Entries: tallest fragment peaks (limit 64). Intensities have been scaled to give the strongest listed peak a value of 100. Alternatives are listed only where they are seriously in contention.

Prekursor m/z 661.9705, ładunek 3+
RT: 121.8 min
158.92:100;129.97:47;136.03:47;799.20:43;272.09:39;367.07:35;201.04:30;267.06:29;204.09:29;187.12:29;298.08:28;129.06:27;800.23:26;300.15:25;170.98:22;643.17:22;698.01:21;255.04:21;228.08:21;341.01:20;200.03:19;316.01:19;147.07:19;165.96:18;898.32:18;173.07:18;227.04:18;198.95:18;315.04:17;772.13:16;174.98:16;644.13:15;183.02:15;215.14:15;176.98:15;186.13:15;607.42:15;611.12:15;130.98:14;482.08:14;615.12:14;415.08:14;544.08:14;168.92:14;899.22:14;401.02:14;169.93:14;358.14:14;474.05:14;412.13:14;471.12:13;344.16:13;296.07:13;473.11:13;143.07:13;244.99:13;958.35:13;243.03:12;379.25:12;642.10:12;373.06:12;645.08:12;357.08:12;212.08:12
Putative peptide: WLEDVEWQVTSEDYGK [firm]
Chemical formula: C90H126N20O31
Calculated mass: 1982.8898 Da
Backbone bonds with an ion: 10 of 15
Source protein: Spectrin alpha chain, erythrocytic 1 (SPTA1, P02549)
Order taken from the database: W1-L2, E3-V5, E6-W7, T10-S11
Marked peaks: 129.97 = y1-NH3; 136.03 = Y immonium; 147.07 = y1; 158.92 = W immonium; 204.09 = y2; 272.09 = a2; 300.15 = b2; 367.07 = y3; 482.08 = y4; 611.12 = y5; 643.17 = b5; 799.20 = y7; 800.23 = y7+i; 898.32 = y8; 958.35 = b7

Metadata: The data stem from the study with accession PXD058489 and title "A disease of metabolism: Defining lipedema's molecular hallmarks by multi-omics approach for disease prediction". The sample was taken from Homo sapiens. Sample conditions: run type: fraction series; material: subcutaneous adipose tissue; fraction: gel slice 1. The sample was digested using trypsin. MS used: Orbitrap Fusion Lumos. Fragments were measured at unit resolution, so match them within 0.5 m/z.